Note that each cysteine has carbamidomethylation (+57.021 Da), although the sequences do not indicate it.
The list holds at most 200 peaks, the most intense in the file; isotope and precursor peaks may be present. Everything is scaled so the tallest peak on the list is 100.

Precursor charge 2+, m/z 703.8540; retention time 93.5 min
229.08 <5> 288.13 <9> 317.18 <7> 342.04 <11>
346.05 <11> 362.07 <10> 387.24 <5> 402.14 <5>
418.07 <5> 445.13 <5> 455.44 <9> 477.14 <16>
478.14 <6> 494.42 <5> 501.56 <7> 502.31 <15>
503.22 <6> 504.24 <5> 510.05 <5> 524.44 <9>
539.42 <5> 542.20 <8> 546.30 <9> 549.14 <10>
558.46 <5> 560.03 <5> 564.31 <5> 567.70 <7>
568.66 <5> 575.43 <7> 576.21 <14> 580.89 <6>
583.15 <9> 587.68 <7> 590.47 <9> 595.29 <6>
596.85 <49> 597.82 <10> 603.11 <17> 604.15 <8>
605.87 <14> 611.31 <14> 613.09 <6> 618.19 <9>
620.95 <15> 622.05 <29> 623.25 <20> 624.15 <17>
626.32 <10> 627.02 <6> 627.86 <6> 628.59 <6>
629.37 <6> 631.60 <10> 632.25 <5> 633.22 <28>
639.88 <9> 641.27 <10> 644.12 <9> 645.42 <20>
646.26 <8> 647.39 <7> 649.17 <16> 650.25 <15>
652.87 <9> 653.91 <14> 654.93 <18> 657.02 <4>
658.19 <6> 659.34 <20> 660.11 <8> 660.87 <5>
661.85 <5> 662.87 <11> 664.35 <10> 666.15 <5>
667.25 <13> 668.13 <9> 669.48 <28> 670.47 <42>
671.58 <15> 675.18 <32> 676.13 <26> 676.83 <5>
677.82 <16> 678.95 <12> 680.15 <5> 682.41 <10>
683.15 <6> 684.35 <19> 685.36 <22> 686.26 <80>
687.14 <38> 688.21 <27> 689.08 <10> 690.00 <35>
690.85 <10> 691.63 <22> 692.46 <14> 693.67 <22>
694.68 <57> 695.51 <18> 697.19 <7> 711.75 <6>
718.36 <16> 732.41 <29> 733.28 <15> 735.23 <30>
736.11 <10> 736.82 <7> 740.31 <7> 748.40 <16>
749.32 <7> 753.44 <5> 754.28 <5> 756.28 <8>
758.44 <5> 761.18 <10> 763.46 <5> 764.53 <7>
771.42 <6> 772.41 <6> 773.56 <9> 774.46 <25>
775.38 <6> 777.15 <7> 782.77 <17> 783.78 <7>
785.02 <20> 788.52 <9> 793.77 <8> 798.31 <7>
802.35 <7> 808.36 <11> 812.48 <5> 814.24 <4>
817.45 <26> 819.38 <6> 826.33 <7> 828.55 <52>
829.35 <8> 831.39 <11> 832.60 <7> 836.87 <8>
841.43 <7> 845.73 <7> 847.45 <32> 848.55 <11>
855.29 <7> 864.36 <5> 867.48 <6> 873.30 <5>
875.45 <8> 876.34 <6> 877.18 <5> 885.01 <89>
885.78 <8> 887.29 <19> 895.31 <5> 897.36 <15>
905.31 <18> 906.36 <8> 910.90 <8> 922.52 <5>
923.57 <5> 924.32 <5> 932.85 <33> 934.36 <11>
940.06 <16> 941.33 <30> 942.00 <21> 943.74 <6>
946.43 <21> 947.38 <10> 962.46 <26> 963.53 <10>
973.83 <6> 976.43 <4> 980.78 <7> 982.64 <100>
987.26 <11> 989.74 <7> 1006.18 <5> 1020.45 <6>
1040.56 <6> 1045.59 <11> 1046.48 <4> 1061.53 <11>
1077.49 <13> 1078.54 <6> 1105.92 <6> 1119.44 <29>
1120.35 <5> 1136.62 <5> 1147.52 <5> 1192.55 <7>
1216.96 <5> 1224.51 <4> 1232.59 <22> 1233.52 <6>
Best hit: DVM[+15.9949]VDVVMDVLR 55%; alternatively DVMVDVVM[+15.9949]DVLR 45%
Annotation, taking the likeliest candidate: y2 at 288.13, y3 at 387.24, y4 at 502.31, y5 at 633.22, y6 at 732.41, y7 at 831.39, y8 at 946.43, y9 at 1045.59, y10 at 1192.55, y10²⁺ at 596.85, b3 at 362.07, b5 at 576.21, b6 at 675.18, b7 at 774.46, b8 at 905.31, b9 at 1020.45, b10 at 1119.44, b11 at 1232.59, b7-H2O at 756.28, b8-H2O at 887.29, prec-H2O²⁺ at 694.68, y4 M+1 at 503.22, y6 M+1 at 733.28, b7 M+1 at 775.38, b8 M+1 at 906.36, y8 M+1 at 947.38, y9 M+1 at 1046.48, b10 M+1 at 1120.35, b11 M+1 at 1233.52

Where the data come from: The sample was digested using trypsin. Note that fragmentation was by CID. Expect fragment mass errors of up to 0.5 m/z.